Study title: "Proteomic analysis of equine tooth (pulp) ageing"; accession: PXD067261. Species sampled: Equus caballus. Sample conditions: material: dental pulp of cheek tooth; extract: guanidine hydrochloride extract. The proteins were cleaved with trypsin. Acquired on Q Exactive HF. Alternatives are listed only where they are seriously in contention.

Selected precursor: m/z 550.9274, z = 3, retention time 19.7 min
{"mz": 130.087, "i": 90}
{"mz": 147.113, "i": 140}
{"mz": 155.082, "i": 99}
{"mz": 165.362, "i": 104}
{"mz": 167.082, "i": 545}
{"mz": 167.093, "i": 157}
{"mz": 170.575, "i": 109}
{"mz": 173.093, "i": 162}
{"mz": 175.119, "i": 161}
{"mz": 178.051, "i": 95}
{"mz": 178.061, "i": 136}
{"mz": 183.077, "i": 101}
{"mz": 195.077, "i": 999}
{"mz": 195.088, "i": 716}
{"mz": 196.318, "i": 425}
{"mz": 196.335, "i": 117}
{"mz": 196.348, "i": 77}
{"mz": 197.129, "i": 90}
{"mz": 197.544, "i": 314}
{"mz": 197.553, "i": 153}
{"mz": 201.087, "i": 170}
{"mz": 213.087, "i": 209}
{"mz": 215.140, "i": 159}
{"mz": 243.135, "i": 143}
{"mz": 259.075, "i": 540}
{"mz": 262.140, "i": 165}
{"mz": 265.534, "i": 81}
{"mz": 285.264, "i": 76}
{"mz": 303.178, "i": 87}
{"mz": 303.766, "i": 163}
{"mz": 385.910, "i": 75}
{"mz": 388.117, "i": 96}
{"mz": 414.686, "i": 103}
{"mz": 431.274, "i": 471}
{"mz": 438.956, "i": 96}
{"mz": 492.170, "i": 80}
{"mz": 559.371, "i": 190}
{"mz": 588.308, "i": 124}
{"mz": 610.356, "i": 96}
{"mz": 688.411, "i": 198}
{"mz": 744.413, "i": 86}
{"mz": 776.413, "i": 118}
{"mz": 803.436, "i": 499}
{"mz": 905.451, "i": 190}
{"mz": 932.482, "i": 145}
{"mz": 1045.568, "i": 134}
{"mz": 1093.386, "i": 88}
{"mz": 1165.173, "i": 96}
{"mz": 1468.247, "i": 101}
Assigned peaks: y1+ +R 175.119 | y2+ +Q 303.178 | y3+ +K 431.274 | y4+ +K 559.371 | y5+ +E 688.411 | y6+ +D 803.436 | y7+ +E 932.482 | y8+ +L 1045.568 | b2-CH4SO+ 213.087 | b2-H2O+ 259.075 | b3-H2O+ 388.117
Match: EM(ox)EAELEDEKKQR
Assignment confidence: 99%
Elemental formula: C66H111N19O28S | Calculated monoisotopic mass: 1649.7567 Da | Matched intensity: 29% | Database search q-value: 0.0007 | Source protein: Myosin-9 (MYH9, F6X485) | Residues: 1614-1626 | Organism: Equus caballus | Observed mass: 1649.760 Da | Stretches of unproven order: E1-E5